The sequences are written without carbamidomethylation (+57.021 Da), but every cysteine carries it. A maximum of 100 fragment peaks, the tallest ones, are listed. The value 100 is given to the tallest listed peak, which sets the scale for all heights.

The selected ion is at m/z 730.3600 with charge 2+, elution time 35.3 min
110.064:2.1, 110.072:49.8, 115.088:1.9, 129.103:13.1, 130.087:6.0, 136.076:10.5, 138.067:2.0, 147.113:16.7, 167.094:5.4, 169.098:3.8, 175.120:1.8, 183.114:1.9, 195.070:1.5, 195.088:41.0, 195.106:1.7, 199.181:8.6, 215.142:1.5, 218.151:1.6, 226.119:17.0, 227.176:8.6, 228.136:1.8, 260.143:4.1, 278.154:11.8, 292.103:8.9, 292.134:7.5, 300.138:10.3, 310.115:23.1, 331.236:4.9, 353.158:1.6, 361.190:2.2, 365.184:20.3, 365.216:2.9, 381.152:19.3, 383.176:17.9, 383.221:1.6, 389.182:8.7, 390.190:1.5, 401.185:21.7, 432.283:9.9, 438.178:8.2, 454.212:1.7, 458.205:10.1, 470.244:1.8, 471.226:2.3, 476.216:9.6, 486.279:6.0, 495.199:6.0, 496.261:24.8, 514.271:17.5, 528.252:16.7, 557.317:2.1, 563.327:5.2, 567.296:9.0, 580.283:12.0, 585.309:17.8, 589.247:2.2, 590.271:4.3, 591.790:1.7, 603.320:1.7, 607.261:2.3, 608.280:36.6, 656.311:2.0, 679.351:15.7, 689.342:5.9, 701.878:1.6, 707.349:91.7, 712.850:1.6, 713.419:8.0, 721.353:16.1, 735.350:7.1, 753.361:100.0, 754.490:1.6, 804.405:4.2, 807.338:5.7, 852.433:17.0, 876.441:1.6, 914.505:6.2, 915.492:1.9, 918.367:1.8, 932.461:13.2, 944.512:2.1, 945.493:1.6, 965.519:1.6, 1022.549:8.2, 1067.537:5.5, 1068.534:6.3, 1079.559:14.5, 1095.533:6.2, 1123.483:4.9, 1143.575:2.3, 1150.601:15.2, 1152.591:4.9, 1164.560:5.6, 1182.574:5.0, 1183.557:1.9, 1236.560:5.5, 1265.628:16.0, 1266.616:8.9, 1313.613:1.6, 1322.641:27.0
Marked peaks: 147.113 [y1]; 278.154 [y2]; 365.184 [y3]; 528.252 [y4]; 656.311 [y5]; 753.361 [y6]; 852.433 [y7]; 965.519 [y8]; 1022.549 [y9]; 1079.559 [y10]; 1150.601 [y11]; 1265.628 [y12]; 1322.641 [y13]; 195.088 [b2]; 310.115 [b3]; 381.152 [b4]; 438.178 [b5]; 495.199 [b6]; 608.280 [b7]; 707.349 [b8]; 804.405 [b9]; 932.461 [b10]; 1095.533 [b11]; 1182.574 [b12]; 591.790 [b12²⁺]; 1313.613 [b13]; 129.103 [y1-H2O]; 130.087 [y1-NH3]; 260.143 [y2-H2O]; 735.350 [y6-H2O]; 567.296 [y11-NH3²⁺]; 292.103 [b3-H2O]; 590.271 [b7-H2O]; 689.342 [b8-H2O]; 1164.560 [b12-H2O]; 167.094 [a2]; 353.158 [a4]; 580.283 [a7]; 679.351 [a8]; 1067.537 [a11]; 721.353 [p-H2O²⁺]; 226.119 [internal-PQ]; 228.136 [internal-GGI]; 389.182 [internal-PQY]; 476.216 [internal-PQYS]; 607.261 [internal-PQYSM]; 110.072 [imm. H]; 136.076 [imm. Y]; 1068.534 [a11 13C]
First choice: HGDAGGIVPQYSMK, 0.90
Modified residues: none
Chemical formula: C63H98N18O20S
Monoisotopic mass: 1458.6925 Da
Precursor error: +8.8 ppm
Matched intensity: 73%
Protein: Integrin alpha-9 (ITGA9, Q13797)
Species: Homo sapiens

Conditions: The sample was sourced from Homo sapiens. Fragment ions were generated by HCD.